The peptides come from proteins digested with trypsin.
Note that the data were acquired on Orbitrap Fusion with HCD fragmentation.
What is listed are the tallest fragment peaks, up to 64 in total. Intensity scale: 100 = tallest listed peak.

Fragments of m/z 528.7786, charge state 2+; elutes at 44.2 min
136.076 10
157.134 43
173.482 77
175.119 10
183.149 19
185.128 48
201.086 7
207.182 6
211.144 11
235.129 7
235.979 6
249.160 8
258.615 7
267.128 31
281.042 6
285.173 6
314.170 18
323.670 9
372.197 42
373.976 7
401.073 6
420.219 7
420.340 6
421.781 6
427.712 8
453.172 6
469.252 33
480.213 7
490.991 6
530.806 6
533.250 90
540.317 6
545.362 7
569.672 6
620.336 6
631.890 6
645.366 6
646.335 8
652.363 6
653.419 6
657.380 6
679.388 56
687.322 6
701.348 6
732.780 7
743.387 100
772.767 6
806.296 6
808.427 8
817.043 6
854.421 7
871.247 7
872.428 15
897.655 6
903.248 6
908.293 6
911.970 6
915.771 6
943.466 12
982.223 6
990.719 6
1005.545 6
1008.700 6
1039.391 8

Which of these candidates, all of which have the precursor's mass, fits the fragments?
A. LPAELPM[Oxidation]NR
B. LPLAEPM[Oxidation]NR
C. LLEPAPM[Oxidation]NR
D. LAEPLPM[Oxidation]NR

The answer is LAEPLPM[Oxidation]NR, option D. Totals of matched b and y ions: 7 for A, 5 for B, 5 for C and 11 for D.

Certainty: high, 99%
Fragment ions: 743.39: y6, 533.25: y4, 679.39: y6-64, 185.13: b2, 157.13: a2, 372.20: y6(2+), 469.25: y4-64, 267.13: y4(2+), 183.15: int. PL-28, 314.17: b3, 872.43: y7, 943.47: y8, 211.14: int. PL, 175.12: y1, 323.67: y5(2+), 427.71: y7-18(2+), 646.34: y5, 808.43: y7-64, 201.09: int. AE, 258.62: y4-17(2+), 854.42: y7-18, 235.13: y4-64(2+)